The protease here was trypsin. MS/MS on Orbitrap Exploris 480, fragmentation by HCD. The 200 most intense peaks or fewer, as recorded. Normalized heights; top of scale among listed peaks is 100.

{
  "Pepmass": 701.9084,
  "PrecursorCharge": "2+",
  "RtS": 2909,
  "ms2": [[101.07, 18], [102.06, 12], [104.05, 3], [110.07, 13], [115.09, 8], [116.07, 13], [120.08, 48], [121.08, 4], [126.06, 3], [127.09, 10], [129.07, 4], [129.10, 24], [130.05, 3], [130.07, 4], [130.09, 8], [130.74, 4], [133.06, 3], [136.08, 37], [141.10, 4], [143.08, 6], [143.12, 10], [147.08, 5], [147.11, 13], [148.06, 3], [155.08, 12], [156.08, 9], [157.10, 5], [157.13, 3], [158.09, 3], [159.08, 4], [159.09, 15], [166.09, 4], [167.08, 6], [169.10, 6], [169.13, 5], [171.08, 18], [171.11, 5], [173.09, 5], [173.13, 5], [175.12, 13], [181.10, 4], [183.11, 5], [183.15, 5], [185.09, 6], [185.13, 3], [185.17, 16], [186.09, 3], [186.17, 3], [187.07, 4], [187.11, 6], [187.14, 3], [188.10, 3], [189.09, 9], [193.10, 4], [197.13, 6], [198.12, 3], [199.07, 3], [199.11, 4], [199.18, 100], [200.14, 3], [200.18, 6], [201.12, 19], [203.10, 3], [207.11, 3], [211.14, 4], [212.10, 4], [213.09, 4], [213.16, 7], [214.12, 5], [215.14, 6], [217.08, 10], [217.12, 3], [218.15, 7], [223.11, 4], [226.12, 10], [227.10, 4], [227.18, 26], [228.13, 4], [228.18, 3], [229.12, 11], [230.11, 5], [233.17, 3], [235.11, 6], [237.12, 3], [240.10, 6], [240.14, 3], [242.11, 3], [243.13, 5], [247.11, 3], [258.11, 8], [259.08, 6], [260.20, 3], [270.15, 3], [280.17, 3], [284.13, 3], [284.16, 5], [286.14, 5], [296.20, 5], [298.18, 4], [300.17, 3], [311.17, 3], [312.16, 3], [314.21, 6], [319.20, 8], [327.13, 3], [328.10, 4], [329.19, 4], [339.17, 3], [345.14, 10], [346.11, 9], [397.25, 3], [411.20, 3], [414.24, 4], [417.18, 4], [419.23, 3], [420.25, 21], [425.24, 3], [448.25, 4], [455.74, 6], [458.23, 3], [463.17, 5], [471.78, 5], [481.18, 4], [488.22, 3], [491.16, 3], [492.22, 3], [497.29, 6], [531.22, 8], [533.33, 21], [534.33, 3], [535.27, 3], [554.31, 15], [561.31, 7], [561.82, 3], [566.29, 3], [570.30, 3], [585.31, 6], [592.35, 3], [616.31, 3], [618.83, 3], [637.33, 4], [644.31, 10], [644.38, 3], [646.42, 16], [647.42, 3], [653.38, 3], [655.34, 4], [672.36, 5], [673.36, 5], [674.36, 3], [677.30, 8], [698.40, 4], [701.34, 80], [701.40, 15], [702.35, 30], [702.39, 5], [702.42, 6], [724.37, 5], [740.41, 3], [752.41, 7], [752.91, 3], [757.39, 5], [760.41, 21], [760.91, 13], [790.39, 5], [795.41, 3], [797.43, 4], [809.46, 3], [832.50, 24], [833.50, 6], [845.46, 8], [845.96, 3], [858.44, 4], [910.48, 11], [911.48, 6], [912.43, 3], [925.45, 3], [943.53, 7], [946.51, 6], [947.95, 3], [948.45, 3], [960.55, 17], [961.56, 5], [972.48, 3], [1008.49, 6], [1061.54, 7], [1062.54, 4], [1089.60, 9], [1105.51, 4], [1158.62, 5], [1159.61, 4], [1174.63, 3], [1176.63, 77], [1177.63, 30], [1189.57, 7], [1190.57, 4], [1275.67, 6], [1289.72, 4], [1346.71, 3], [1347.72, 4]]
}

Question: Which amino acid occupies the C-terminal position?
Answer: Residue: lysine (K).

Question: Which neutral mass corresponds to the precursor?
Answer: Subtract 1.00728 from the m/z and multiply the result by 2: 1401.802 Da.

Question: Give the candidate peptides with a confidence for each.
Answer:
1) LISEQWLLTTAK [90%]

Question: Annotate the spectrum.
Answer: 147.11 [y1 +K], 218.15 [y2 +A], 319.20 [y3 +T], 420.25 [y4 +T], 533.33 [y5 +L], 646.42 [y6 +L], 832.50 [y7 +W], 960.55 [y8 +Q], 1089.60 [y9 +E], 1176.63 [y10 +S], 1289.72 [y11 +I], 227.18 [b2 +LI], 314.21 [b3 +S], 757.39 [b6 +EQW], 129.10 [y1-H2O], 130.09 [y1-NH3], 200.14 [y2-H2O], 201.12 [y2-NH3], 943.53 [y8-NH3], 471.78 [y8-H2O 2+], 1158.62 [y10-H2O], 1159.61 [y10-NH3], 296.20 [b3-H2O], 425.24 [b4-H2O], 199.18 [a2], 327.13 [int. SEQ-H2O], 345.14 [int. SEQ], 458.23 [int. ISEQ], 531.22 [int. SEQW], 101.07 [immonium Q], 102.06 [immonium E], 159.09 [immonium W], 200.18 [a2 isotope], 228.18 [b2 isotope], 534.33 [y5 isotope], 647.42 [y6 isotope], 833.50 [y7 isotope], 961.56 [y8 isotope], 1177.63 [y10 isotope]

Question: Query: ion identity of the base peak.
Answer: m/z 199.18 is labelled a2, which refers to the first 2 residues (LI), charge 1+, minus CO.